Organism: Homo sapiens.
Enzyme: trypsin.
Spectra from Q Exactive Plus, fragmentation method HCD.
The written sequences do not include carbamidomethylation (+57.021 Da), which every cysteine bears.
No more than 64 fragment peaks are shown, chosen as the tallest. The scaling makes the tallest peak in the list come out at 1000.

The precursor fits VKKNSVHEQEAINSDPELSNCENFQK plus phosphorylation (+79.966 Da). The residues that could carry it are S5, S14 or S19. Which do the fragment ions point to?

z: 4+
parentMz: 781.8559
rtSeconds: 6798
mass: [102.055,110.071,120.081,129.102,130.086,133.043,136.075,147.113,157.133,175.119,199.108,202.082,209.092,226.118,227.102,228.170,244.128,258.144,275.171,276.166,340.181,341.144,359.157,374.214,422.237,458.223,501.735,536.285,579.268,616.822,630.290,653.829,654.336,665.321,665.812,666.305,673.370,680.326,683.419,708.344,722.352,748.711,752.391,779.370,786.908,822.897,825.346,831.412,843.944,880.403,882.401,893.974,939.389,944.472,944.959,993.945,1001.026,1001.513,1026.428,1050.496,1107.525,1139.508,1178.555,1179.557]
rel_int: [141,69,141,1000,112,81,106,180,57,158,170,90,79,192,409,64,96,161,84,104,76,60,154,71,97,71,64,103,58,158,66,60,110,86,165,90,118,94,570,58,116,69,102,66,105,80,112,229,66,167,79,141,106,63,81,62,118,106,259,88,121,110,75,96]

It is S5, and not S14, that fits b10²⁺ at 630.290, b11²⁺ at 665.812 and b12²⁺ at 722.352. There is a fit between b11²⁺ at 665.812, b15²⁺ at 880.403 and y8 at 1026.428 and S5, and none between b11²⁺ at 665.812, b15²⁺ at 880.403 and y8 at 1026.428 and S19. The modified residue is S5: VKKNS(+79.97)VHEQEAINSDPELSNCENFQK.

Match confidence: 99%
Fragment annotation: imm E at 102.055, imm H at 110.071, imm F at 120.081, y1-H2O at 129.102, y1-NH3 at 130.086, imm C(cam) at 133.043, y1 at 147.113, b2 at 228.170, y2-NH3 at 258.144, y2 at 275.171, y3 at 422.237, b8²⁺ at 501.735, y4 at 536.285, b11-H3PO4²⁺ at 616.822, b10²⁺ at 630.290, y5 at 665.321, b11²⁺ at 665.812, b12-H3PO4²⁺ at 673.370, b12²⁺ at 722.352, b13²⁺ at 779.370, b14²⁺ at 822.897, y6 at 825.346, b15-H3PO4²⁺ at 831.412, b15²⁺ at 880.403, y7 at 939.389, b17-H3PO4²⁺ at 944.472, y8 at 1026.428, y9 at 1139.508